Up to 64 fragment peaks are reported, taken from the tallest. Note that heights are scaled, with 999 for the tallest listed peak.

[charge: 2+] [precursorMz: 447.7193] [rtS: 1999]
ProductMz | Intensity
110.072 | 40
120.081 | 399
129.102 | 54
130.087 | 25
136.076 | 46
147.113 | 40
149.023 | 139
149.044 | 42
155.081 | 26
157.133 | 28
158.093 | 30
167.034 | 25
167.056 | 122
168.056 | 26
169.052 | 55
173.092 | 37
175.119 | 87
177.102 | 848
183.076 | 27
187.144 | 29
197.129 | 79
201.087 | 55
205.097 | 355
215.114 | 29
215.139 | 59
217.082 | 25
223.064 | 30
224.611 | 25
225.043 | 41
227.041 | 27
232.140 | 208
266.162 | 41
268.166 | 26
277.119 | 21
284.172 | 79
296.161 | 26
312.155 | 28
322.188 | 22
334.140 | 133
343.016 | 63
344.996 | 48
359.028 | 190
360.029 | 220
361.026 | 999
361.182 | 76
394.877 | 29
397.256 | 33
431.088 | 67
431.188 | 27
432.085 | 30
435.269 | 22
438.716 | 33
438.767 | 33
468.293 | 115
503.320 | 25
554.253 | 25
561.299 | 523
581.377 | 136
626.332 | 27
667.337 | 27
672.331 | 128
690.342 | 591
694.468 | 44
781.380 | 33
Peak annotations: 175.119 -> y1, 232.140 -> y2, 361.182 -> y3, 224.611 -> y4^2+, 561.299 -> y5, 690.342 -> y6, 205.097 -> b2, 334.140 -> b3, 158.093 -> y1-17, 215.114 -> y2-17, 431.188 -> y4-17, 672.331 -> y6-18, 177.102 -> a2, 438.716 -> precursor-18^2+, 217.082 -> int(SQ(+0.98)), 277.119 -> int(FE), 120.081 -> F immonium
Top hit: GFEISQ(+0.98)GR
Probability correct: 0.99
Alternatives: none
PTMs: deamidation on Q6 | Elemental formula: C38H59N11O14 | Bonds covered: 6 of 7 | Taxon: Homo sapiens | Neutral mass: 893.424 Da

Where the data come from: Sample: Homo sapiens. The proteins had been digested by trypsin. Fragmentation technique: HCD.